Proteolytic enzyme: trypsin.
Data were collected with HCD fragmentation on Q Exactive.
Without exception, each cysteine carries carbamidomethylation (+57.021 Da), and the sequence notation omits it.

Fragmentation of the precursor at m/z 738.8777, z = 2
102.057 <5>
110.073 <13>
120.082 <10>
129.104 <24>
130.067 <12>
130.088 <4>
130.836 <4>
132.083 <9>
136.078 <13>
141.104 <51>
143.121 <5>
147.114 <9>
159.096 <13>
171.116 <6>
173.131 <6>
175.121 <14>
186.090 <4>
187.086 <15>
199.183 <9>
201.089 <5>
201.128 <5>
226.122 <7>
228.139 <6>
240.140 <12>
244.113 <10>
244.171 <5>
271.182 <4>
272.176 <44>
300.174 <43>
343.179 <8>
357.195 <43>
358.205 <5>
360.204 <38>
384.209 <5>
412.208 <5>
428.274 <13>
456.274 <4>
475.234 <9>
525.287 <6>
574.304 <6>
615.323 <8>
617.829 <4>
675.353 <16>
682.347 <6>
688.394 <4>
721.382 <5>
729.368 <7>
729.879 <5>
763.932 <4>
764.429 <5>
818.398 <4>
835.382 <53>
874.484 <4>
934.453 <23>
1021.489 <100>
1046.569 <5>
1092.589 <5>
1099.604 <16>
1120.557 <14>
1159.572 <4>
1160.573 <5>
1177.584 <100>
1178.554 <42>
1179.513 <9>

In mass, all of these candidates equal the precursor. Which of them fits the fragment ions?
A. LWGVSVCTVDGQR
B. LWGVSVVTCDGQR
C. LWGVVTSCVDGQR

Answer: A, LWGVSVCTVDGQR.

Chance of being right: 0.99
Annotated peaks: y1 (175.121) | y3 (360.204) | y4 (475.234) | y5 (574.304) | y6 (675.353) | y7 (835.382) | y8 (934.453) | y9 (1021.489) | y10 (1120.557) | y11 (1177.584) | b2 (300.174) | b3 (357.195) | b4 (456.274) | y3-17 (343.179) | y11-18 (1159.572) | b5-18 (525.287) | a2 (272.176) | a4 (428.274) | parent-18^2+ (729.879) | int. TV-28 (173.131) | int. GQ (186.090) | int. TV (201.128) | int. WG (244.113) | imm(W) (159.096) | y11-18 isotope (1160.573)